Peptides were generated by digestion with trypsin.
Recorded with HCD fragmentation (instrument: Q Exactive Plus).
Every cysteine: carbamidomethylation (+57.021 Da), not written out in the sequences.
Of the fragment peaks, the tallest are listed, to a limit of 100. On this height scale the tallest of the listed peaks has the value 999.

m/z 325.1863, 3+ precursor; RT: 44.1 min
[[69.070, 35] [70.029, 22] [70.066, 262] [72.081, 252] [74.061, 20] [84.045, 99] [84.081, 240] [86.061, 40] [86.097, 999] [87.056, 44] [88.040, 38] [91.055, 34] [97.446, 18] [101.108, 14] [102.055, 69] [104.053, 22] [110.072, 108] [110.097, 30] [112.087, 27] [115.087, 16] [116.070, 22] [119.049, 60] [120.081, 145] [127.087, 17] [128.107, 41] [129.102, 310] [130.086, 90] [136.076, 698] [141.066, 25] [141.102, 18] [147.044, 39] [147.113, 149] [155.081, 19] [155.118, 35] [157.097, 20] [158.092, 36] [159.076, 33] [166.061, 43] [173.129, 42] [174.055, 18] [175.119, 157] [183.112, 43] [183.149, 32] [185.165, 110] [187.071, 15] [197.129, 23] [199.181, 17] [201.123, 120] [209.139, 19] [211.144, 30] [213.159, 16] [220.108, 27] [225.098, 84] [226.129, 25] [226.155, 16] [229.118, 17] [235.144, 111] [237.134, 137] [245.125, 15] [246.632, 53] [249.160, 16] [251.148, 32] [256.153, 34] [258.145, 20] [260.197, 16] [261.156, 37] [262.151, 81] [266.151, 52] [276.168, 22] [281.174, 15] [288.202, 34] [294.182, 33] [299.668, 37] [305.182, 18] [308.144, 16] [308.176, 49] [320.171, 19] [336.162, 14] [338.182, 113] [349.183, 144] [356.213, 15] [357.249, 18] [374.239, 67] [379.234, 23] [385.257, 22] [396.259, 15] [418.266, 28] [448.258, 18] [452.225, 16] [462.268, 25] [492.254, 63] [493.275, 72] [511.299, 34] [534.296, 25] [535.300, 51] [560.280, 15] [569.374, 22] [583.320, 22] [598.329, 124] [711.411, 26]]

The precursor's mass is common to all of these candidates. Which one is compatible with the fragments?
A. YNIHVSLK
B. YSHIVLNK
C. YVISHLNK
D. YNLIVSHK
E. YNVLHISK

Final answer: C, YVISHLNK. Matched b and y ions per candidate: 3 for A, 4 for B, 10 for C, 2 for D and 2 for E.

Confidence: 99%
Ions assigned: 72.081 is imm(V); 74.061 is y1++; 84.081 is imm(K-NH3); 86.097 is imm(L/I); 87.056 is imm(N); 101.108 is imm(K); 110.072 is imm(H); 129.102 is y1-H2O; 130.086 is y1-NH3; 136.076 is imm(Y); 147.113 is y1; 173.129 is IS-CO internal; 183.112 is IS-H2O internal; 185.165 is VI-CO internal; 201.123 is IS internal; 213.159 is VI internal; 225.098 is SH internal; 235.144 is a2; 245.125 is b2-H2O; 251.148 is HL internal; 256.153 is y4++; 261.156 is y2; 299.668 is y5++; 320.171 is ISH-H2O internal; 338.182 is ISH internal; 356.213 is y6++; 374.239 is y3; 452.225 is SHLN internal; 511.299 is y4; 598.329 is y5; 711.411 is y6